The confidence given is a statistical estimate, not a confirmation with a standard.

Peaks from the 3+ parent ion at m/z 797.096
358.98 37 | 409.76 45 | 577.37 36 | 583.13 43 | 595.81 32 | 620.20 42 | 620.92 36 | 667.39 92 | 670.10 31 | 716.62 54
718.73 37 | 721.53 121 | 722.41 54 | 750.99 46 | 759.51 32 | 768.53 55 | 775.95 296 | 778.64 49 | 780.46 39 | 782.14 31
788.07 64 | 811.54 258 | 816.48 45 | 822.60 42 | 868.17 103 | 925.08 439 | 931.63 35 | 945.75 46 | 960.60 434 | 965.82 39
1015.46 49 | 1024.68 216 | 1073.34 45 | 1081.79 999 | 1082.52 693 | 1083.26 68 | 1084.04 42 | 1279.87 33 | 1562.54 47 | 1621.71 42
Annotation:
  1279.87 y10
  1621.71 y14
  811.54 y14++
  868.17 y15++ +I
  925.08 y16++ +N
  960.60 y17++ +A
  1024.68 y18++ +Q
  1081.79 y19++ +D
  759.51 y20+++ +L
  768.53 b7
  775.95 y13++ or b15-H2O++
ID: LLDQANIAAVTDELTQIYNKR
Assignment confidence: 0.90
Chemical formula: C104H173N29O35 | Cleavages seen: 8 of 20 | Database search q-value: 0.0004 | Protein: Diguanylate cyclase (GGDEF)-like protein (C8U37_10688, A0A2T5IMG5) | Protein positions: 131-151 | Protein's organism: Trichococcus patagoniensis | Order not fixed by the main ion series: A8-T11, D12-R21

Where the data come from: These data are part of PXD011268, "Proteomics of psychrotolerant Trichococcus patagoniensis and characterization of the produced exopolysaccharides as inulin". Sample origin: Trichococcus patagoniensis. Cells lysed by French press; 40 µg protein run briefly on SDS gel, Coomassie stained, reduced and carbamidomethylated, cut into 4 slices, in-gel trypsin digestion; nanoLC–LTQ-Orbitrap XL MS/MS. Sample conditions: strain: DSM 18806T; material: cells; treatment: growth at 30 °C; extract: French press lysate, in-gel tryptic digest; fraction: gel slice c. Digestion protease: trypsin. Fragmentation type: CID. Fragment m/z values are accurate only to about 0.5.